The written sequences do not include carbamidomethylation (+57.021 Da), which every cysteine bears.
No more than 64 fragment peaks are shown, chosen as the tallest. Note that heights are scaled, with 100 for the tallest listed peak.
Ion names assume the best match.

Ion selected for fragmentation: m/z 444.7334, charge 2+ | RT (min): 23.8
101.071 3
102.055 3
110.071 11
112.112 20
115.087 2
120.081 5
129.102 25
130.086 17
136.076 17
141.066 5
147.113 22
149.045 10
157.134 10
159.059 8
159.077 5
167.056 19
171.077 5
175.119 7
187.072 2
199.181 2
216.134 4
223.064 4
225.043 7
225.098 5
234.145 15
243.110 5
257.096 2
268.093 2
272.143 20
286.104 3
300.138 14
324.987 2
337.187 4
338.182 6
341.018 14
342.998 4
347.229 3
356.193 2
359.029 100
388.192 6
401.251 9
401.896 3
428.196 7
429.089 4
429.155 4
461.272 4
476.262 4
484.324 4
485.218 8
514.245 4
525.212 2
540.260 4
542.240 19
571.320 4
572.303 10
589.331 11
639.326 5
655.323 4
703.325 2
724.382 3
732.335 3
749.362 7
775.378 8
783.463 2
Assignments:
129.102  y1-H2O
147.113  y1
112.112  a1
272.143  a2
542.240  b4
130.086  y1-NH3
234.145  y2
300.138  b2
589.331  y5
572.303  y5-NH3
428.196  b3
749.362  y6
571.320  y5-H2O
461.272  y4
216.134  y2-H2O
655.323  b5
514.245  a4
347.229  y3
101.071  imm(Q)
732.335  y6-NH3
356.193  int(QNL)
525.212  b4-NH3
Potential peptides:
1. (+26)-ICQNLSK: very likely
Mods: an acetaldehyde adduct on the N-terminus
Calculated monoisotopic mass: 887.4535 Da
Mass error: -1.4 ppm
Cleavages seen: 6 of 6
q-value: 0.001
Protein match: Vitamin D-binding protein (Gc, P21614)

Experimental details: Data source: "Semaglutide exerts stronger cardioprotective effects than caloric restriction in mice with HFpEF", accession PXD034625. organism=Mus musculus. Proteins from plasma digested with trypsin, peptides fractionated offline (Dionex Ultimate 3000), separated by Easy-nLC 1200 and measured on Orbitrap Exploris 480 or Q Exactive HF; DDA library runs, DIA for samples. Sample details: material: blood plasma. Cleaved with trypsin. Ion dissociation was performed by HCD.